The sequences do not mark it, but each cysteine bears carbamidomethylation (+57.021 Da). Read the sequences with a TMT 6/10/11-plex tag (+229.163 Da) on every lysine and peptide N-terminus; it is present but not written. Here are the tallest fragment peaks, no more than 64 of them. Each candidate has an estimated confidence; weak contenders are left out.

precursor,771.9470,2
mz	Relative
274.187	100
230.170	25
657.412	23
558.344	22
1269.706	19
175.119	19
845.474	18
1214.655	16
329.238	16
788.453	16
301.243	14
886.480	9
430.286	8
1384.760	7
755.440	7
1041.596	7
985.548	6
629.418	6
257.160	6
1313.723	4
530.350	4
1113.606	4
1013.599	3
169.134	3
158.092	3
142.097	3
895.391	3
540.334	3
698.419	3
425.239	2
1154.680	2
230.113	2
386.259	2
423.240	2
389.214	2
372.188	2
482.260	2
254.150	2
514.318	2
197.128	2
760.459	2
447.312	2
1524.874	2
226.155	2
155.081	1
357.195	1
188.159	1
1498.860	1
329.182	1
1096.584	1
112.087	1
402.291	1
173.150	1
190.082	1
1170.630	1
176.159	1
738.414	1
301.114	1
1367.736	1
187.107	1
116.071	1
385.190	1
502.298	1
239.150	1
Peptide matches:
#1 VTQVMGPVIDVR (prob. 0.99)
Modified residues: only the fixed ones
Monoisotopic mass: 1541.8802 Da
Precursor mass error: -0.5 ppm
Backbone bonds with an ion: 10 of 11
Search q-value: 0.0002
Protein match: ATP synthase subunit beta (atpD, P63679)
Position in protein: 6-17
Species: Staphylococcus aureus
Measured neutral mass: 1541.879 Da
Fragment annotation: y2 at 274.187 | intact tag at 230.170 | b4 at 657.412 | b3 at 558.344 | b10 at 1269.706 | y1 at 175.119 | b6 at 845.474 | y11 at 1214.655 | b1 at 329.238 | b5 at 788.453 | a1 at 301.243 | y8 at 886.480 | b2 at 430.286 | y7 at 755.440 | b8 at 1041.596 | y9 at 985.548 | a4 at 629.418 | y2-NH3 at 257.160 | a3 at 530.350 | y10 at 1113.606 | a8 at 1013.599 | int. PV-CO at 169.134 | y1-NH3 at 158.092 | b3-H2O at 540.334 | y6 at 698.419 | int. PVID at 425.239 | b9 at 1154.680 | int. TQ at 230.113 | y3 at 389.214 | y3-NH3 at 372.188 | int. GPV at 254.150 | int. PV at 197.128 | a5 at 760.459 | int. GP at 155.081 | int. TQV at 329.182 | y10-NH3 at 1096.584 | Imm-R-NH3 at 112.087 | a2 at 402.291 | y7-NH3 at 738.414 | int. VMGP at 385.190 | y4 at 502.298

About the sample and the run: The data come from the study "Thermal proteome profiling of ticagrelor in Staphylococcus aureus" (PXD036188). Sample species: Staphylococcus aureus. Cells or lysate treated with ticagrelor doses, heated across a temperature range; soluble protein collected, processed by modified SP3, trypsin-digested, TMT-labelled, analysed by shotgun LC-MS/MS on a Q Exactive Orbitrap. Sample conditions: tmt mix: ticagrelor doses and temperatures (2D thermal proteome profiling). Digestion of the proteins employed trypsin. Measured on Q Exactive.